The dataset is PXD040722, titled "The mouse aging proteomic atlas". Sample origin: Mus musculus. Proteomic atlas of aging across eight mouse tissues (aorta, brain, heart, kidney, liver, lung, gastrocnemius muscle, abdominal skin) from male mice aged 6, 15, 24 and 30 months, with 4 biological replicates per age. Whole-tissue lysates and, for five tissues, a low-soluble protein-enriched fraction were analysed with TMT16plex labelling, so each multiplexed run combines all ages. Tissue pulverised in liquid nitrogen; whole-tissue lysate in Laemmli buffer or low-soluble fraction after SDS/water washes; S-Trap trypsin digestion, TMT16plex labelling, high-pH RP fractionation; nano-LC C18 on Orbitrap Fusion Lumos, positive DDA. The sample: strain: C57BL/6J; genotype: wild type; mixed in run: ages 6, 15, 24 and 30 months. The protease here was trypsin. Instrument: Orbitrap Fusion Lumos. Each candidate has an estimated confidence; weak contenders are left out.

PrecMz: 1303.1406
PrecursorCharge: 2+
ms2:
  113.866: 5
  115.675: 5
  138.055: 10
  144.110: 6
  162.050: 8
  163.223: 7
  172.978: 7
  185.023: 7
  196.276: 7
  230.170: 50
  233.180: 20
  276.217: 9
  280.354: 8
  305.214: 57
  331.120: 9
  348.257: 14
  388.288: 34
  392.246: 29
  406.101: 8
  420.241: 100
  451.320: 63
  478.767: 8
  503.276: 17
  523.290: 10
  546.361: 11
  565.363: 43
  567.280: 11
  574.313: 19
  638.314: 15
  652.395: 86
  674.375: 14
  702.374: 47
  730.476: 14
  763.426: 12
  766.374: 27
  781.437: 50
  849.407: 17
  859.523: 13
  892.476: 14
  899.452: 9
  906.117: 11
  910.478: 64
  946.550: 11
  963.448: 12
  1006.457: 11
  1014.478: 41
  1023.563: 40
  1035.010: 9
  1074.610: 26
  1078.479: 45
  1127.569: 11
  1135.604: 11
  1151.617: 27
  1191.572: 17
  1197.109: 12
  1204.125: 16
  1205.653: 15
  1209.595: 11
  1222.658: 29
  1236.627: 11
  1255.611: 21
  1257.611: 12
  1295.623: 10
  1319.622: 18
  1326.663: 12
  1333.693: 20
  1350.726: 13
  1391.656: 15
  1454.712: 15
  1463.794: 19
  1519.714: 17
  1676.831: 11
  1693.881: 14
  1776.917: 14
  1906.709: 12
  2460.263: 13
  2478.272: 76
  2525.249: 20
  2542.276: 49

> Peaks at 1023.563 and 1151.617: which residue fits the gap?
Between the peaks lies a gap of 128.054, matching glutamine (Q), for which the residue mass is 128.059.

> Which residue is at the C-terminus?
That is lysine (K).

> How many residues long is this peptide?
Number of residues: 17.

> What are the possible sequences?
[+304.2071]-DM[+15.9949]AQM[+15.9949]NDLQAQIEESNK[+304.2071] (0.99)

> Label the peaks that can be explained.
m/z 305.214: whole tag
m/z 392.246: a1
m/z 420.241: b1
m/z 451.320: y1
m/z 503.276: b2-64
m/z 565.363: y2
m/z 567.280: b2
m/z 574.313: b3-64
m/z 638.314: b3
m/z 652.395: y3
m/z 702.374: b4-64
m/z 763.426: y4-18
m/z 766.374: b4
m/z 781.437: y4
m/z 849.407: b5-64
m/z 892.476: y5-18
m/z 910.478: y5
m/z 963.448: b6-64
m/z 1023.563: y6
m/z 1078.479: b7-64
m/z 1151.617: y7
m/z 1222.658: y8
m/z 1319.622: b9-64
m/z 1333.693: y9-17
m/z 1350.726: y9
m/z 1463.794: y10

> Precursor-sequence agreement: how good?
Theoretical m/z = 1303.1401, thus error = +0.4 ppm.

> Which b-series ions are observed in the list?
b1, b2, b3 and b4.